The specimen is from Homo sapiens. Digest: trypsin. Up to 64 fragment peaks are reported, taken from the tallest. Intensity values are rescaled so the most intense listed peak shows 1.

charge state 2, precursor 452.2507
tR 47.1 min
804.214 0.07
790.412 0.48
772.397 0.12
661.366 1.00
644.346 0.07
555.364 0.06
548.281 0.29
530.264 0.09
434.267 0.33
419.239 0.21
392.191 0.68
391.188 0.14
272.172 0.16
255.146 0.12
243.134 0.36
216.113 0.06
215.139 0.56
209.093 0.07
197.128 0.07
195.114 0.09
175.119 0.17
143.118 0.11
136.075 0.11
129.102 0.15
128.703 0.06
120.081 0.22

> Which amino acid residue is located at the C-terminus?
Residue: arginine (R).

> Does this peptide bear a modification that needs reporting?
Yes. Present: deamidation on Q4.

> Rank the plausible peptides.
1. LELQ[Deamidated]FPR, very high

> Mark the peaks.
120.08 → imm(F)
175.12 → y1+
215.14 → a2+
243.13 → b2+
255.15 → y2-NH3+
272.17 → y2+
419.24 → y3+
548.28 → y4+
644.35 → y5-NH3+
661.37 → y5+
772.40 → y6-H2O+
790.41 → y6+

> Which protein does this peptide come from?
Nestin (NES, P48681), residues 331 to 337.

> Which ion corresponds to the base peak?
mz=661.366; ion=y5+; description=the last 5 residues (LQFPR), charge 1+

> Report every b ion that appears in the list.
b2.

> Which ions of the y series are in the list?
y1, y2, y3, y4, y5 and y6.